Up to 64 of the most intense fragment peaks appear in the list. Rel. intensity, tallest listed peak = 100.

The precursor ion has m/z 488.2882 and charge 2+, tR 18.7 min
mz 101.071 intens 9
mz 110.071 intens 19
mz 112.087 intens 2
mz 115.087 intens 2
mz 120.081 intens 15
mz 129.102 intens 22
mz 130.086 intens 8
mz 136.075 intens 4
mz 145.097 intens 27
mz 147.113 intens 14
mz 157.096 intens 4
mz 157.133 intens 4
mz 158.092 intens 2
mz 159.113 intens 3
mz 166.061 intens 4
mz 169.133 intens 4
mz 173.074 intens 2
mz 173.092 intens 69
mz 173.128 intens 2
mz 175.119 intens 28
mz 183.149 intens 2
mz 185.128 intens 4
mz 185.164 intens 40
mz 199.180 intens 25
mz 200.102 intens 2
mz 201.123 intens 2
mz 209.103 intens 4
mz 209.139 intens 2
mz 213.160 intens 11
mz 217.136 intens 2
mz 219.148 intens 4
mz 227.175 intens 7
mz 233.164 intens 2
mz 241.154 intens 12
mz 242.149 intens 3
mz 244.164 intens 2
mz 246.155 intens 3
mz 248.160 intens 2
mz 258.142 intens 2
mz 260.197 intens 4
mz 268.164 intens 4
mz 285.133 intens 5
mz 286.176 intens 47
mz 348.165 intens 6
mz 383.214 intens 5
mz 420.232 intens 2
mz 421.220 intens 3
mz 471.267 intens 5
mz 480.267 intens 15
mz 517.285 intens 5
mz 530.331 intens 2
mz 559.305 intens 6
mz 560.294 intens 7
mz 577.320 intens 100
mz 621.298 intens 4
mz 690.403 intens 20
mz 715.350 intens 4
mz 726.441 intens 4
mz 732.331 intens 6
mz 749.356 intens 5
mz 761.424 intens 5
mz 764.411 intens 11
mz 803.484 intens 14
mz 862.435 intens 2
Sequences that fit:
1) TALLPPHAR (high)
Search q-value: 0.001 | Measured neutral mass: 974.562 Da | Peptide ends: one end was not made by the enzyme | Residues whose order the peaks leave open: T1-A2
Ions assigned: 175.12 y1 +R; 246.16 y2 +A; 383.21 y3 +H; 480.27 y4 +P; 577.32 y5 +P; 690.40 y6 +L; 803.48 y7 +L; 173.09 b2 +TA; 286.18 b3 +L; 158.09 y1-NH3; 560.29 y5-NH3; 268.16 b3-H2O; 145.10 a2; 157.13 internal AL-CO; 185.13 internal AL; 199.18 internal LL-CO; 209.10 internal HA; 227.18 internal LL; 110.07 Imm-H; 112.09 Imm-R-NH3

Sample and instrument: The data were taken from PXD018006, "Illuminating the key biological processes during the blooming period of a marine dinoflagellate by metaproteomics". Sampled organism(s): Prorocentrum donghaiense. Sample details: material: cells (field phytoplankton); setting: coastal sea, dinoflagellate bloom area; extract: tryptic peptides, high-pH reversed-phase fraction. Peptides were generated by digestion with trypsin. Fragment spectra were generated by HCD and measured on Q Exactive HF.